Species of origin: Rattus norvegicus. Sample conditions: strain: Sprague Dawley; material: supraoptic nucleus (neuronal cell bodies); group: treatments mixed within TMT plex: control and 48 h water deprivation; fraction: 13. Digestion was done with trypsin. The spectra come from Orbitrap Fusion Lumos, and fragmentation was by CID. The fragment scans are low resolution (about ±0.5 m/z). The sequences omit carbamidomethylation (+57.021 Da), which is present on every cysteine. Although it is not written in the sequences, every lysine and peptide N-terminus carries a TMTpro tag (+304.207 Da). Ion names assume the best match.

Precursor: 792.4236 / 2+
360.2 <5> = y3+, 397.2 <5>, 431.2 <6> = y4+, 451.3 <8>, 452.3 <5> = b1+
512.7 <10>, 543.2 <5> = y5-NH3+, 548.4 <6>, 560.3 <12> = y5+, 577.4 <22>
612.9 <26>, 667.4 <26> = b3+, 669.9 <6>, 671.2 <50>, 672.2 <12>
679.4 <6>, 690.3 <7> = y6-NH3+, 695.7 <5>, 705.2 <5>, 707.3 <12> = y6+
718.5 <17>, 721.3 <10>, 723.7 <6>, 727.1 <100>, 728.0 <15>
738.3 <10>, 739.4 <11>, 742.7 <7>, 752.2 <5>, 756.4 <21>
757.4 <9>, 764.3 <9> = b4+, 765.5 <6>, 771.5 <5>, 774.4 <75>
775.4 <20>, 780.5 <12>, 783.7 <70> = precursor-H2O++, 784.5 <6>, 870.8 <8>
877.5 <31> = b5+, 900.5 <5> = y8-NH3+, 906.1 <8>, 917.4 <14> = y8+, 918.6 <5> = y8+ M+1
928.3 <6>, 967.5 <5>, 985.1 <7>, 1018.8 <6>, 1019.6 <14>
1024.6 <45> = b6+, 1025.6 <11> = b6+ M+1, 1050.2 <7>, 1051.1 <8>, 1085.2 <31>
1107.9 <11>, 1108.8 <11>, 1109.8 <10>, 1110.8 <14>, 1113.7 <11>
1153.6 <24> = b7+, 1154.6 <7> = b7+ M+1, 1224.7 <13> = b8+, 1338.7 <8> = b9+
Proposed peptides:
  FTNPLFEANNL (confidence 99%)
Elemental formula: C67[13C]7H111N15[15N]2O21 | Theoretical neutral mass: 1582.8316 Da | Matched intensity: 33% | From protein: Myotubularin-related protein 9 (Mtmr9, A6K6G4) | Location: 470-480 | Stretches of unproven order: T2-N3, N10-L11